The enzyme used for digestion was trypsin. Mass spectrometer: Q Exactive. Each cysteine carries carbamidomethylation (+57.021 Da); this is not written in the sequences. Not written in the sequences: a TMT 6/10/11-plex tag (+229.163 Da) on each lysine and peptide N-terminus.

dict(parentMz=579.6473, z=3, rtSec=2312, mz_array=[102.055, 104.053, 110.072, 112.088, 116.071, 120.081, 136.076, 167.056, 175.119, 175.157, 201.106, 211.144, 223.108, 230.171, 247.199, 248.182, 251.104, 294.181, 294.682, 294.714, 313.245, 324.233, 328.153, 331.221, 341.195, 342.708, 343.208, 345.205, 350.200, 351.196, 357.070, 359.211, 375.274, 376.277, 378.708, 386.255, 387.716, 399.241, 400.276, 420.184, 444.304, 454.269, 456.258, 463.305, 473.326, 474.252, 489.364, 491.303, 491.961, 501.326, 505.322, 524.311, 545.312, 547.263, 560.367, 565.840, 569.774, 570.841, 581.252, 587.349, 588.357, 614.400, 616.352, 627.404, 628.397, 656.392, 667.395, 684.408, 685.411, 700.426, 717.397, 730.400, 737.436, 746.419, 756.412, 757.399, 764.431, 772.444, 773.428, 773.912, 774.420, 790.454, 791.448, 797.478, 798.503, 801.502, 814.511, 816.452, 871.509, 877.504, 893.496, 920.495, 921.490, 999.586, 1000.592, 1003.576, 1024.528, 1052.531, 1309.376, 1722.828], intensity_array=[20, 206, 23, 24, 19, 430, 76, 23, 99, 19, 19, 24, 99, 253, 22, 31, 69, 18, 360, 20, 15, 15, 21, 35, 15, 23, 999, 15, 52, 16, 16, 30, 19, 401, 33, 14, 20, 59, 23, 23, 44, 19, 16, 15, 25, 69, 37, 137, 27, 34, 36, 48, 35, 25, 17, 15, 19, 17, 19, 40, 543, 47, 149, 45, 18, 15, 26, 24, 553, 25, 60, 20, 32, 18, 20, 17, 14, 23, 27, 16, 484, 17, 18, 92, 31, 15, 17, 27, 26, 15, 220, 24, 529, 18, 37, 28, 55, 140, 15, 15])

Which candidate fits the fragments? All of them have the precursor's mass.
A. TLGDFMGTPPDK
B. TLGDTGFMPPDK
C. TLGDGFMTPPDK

B. Compare the matched b and y ions: 11 for A, 15 for B and 11 for C.

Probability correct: 99%
Interpreted peaks:
y1 +K 376.277
y2 +D 491.303
y3 +P 588.357
y3^2 294.682
y4 +P 685.411
y4^2 343.208
y5 +M 816.452
b1 +T 331.221
b2 +L 444.304
b3 +G 501.326
b4 +D 616.352
b5 +T 717.397
b6 +G 774.420
b7 +F 921.490
b8 +M 1052.531
y4-H2O 667.395
b6-H2O 756.412
a3 473.326
a7 893.496
imm(M) 104.053
imm(F) 120.081
tag ion 230.171
Probable second peptide in the scan: SLDINVLR, 2+, precursor 579.85. Ions: y1 175.119, b3 545.312, y5 614.400, b5 772.444, b6 871.509